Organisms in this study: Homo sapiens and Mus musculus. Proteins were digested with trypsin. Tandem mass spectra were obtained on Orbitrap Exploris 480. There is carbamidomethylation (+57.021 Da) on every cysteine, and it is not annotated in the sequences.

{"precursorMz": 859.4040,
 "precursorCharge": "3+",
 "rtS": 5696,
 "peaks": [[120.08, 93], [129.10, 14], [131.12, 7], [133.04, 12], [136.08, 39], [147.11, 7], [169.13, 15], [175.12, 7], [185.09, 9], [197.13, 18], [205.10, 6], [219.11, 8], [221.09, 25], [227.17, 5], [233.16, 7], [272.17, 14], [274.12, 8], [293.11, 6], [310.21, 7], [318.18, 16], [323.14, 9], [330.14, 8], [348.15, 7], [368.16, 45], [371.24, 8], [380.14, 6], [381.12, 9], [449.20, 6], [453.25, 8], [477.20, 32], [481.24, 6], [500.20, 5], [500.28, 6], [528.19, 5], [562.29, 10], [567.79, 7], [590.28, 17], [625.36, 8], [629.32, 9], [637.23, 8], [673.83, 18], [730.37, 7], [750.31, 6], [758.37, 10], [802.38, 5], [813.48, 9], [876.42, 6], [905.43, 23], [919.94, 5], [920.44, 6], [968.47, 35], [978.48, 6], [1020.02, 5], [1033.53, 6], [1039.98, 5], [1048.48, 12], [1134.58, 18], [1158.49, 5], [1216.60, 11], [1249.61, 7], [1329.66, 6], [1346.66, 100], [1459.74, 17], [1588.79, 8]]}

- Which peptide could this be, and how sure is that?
  YGFLCPSYELPDTKFEEEVPR [near certain, 99%]

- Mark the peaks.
  immonium F 120.08
immonium C(cam) 133.04
immonium Y 136.08
int(VP-CO) 169.13
y1 175.12
int(PS) 185.09
int(VP) 197.13
int(GF) 205.10
b2 221.09
y2 272.17
int(LC) 274.12
int(YE) 293.11
int(GFL) 318.18
int(PSY-H2O) 330.14
int(PSY) 348.15
b3 368.16
y3 371.24
int(SYE) 380.14
a4 453.25
int(PSYE) 477.20
b4 481.24
y4 500.28
y9++ 567.79
int(PSYEL) 590.28
y5 629.32
y11++ 673.83
y12++ 730.37
y6 758.37
y14++ 876.42
y7 905.43
y15++ 919.94
y15++ isotope 920.44
y16++ 968.47
y8 1033.53
y17-NH3++ 1039.98
y17++ 1048.48
y9 1134.58
y10 1249.61
y11 1346.66
y12 1459.74
y13 1588.79

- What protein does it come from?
  Kinetochore protein NDC80 homolog (NDC80, O14777, Homo sapiens), residues 133 to 153.